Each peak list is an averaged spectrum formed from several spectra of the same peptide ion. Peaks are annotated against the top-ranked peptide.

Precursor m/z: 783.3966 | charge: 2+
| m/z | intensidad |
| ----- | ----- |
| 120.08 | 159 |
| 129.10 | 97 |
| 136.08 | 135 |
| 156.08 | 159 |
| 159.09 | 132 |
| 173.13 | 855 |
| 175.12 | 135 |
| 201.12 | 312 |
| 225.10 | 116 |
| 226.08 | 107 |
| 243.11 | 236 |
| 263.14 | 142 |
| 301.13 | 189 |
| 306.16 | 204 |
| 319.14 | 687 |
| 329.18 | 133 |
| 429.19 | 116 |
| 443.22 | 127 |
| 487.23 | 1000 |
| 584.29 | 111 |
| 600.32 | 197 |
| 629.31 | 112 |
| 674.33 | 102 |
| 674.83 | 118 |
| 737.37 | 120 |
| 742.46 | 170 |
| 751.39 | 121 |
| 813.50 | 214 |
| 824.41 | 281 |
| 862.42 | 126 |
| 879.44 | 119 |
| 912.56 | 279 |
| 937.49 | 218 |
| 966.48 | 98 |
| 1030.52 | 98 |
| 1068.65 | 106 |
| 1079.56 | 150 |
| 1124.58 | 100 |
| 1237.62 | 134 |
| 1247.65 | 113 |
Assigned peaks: 319.14 is y2, 487.23 is y4, 600.32 is y5, 737.37 is y6, 824.41 is y7, 937.49 is y8, 1237.62 is y10, 201.12 is b2, 329.18 is b3, 443.22 is b4, 629.31 is b5, 966.48 is b8, 1079.56 is b9, 1247.65 is b11, 301.13 is y2-H2O, 674.33 is y11-H2O(2+), 674.83 is y11-NH3(2+), 173.13 is a2, 225.10 is int. SH, 243.11 is int. QN, 306.16 is int. PAH, 429.19 is int. QNW, 136.08 is Imm-Y, 159.09 is Imm-W
Leading candidate: TVQNWLSHLPAHY (almost certain)
Theoretical neutral mass: 1564.7787 Da
Matched intensity: 72%
Bond coverage: 9 of 12
Source protein: Inner membrane protein YqjA (yqjA, P0AA63)
Location: 98-110
Protein's organism: Escherichia coli
Order taken from the database: T1-V2, P10-A11, H12-Y13

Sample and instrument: The sample analysed here came from Escherichia coli. Spectra were acquired by HCD fragmentation.